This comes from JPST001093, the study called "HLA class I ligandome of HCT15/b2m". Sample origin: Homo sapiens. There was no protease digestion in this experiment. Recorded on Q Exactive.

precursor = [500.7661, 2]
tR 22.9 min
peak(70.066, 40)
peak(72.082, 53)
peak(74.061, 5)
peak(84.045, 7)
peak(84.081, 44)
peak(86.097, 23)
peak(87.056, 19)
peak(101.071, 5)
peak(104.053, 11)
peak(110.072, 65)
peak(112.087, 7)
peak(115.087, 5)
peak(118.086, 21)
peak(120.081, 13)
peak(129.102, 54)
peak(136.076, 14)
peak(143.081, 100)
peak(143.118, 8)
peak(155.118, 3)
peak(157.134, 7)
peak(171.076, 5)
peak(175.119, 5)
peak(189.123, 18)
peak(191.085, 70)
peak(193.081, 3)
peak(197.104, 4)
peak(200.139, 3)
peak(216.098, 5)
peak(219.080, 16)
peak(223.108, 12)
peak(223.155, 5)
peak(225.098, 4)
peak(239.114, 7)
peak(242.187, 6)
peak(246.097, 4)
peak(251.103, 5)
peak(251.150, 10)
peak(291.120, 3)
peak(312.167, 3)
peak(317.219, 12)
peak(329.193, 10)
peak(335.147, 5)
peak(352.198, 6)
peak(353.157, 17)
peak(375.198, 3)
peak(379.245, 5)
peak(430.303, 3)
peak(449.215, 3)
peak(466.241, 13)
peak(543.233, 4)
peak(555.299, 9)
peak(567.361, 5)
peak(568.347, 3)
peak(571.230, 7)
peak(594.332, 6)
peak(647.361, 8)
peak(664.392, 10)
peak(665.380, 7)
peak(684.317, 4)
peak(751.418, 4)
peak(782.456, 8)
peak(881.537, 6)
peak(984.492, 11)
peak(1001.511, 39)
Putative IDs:
* SMNTHLKAV - 99%
Mods: none
Elemental formula: C42H73N13O13S
Theoretical neutral mass: 999.5172 Da
Error: +0.5 ppm
Bonds covered: 6 of 8
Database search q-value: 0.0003
Species: Homo sapiens
Precursor neutral mass: 999.518 Da
Residues the ladder does not order: S1-M2, N3-T4
Fragment annotation: 72.08 -> V immonium, 74.06 -> T immonium, 84.08 -> K-17 immonium, 86.10 -> L/I immonium, 87.06 -> N immonium, 104.05 -> M immonium, 110.07 -> H immonium, 118.09 -> y1, 189.12 -> y2, 191.09 -> a2, 219.08 -> b2, 317.22 -> y3, 335.15 -> internal NTH-18, 352.20 -> internal THL, 353.16 -> internal NTH, 379.25 -> internal HLK, 430.30 -> y4, 466.24 -> internal NTHL, 543.23 -> a5, 567.36 -> y5, 571.23 -> b5, 684.32 -> b6, 782.46 -> y7